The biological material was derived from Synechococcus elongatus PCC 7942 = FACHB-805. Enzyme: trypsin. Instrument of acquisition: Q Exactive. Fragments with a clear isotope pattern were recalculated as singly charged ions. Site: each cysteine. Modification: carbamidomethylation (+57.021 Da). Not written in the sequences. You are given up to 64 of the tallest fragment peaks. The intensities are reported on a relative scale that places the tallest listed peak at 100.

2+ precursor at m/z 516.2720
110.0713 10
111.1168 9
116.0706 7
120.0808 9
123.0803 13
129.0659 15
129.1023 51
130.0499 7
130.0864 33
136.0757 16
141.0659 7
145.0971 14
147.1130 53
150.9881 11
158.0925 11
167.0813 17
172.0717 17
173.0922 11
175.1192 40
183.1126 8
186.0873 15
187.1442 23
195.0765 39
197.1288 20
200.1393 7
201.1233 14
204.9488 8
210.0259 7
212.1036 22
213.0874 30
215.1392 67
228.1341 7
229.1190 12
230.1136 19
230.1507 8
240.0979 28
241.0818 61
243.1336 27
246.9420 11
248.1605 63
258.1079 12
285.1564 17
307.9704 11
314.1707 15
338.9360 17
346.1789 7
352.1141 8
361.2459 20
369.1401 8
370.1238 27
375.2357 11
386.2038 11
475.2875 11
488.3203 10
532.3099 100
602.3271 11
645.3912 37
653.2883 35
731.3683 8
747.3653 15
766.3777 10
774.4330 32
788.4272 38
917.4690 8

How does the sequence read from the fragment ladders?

The precursor has m/z 516.2720 and charge 2+, which gives a neutral mass of 1030.529 Da.

y fragments, read from the C-terminus, starting with one water and one proton (19.018):
y1 147.1130: +128.0952 = K
y2 248.1605: +101.0475 = T
y3 361.2459: +113.0854 = L/I
y4 475.2875: +114.0416 = N
y5 532.3099: +57.0224 = G
y6 645.3912: +113.0813 = L/I
y7 774.4330: +129.0418 = E
MH+ - last y ion: 257.10 = a gap, perhaps A + W, or E + Q

What the steps support is (257.10 Da)ELGNLTK; they leave the rest open. L stands for leucine or isoleucine, which have the same mass.

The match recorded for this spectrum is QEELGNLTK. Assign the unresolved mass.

The gap of 257.10 is QE, calculated 257.101.
The peptide's calculated mass is 1030.529 Da.

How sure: confident, 99%
Explained peaks: 532.31 = y5+, 215.14 = int. LT, 248.16 = y2+, 241.08 = b2-NH3+, 147.11 = y1+, 129.10 = y1-H2O+, 645.39 = y6+, 653.29 = b6-H2O+, 130.09 = y1-NH3+, 774.43 = y7+, 240.10 = b2-H2O+, 243.13 = int. EL, 370.12 = b3-NH3+, 187.14 = int. LT-CO, 197.13 = int. LT-H2O, 361.25 = y3+, 230.11 = a2+, 285.16 = int. LGN, 172.07 = int. GN, 258.11 = b2+, 386.20 = int. GNLT, 475.29 = y4+, 766.38 = b7-H2O+, 230.15 = y2-H2O+, 369.14 = b3-H2O+, 228.13 = int. NL, 200.14 = int. NL-CO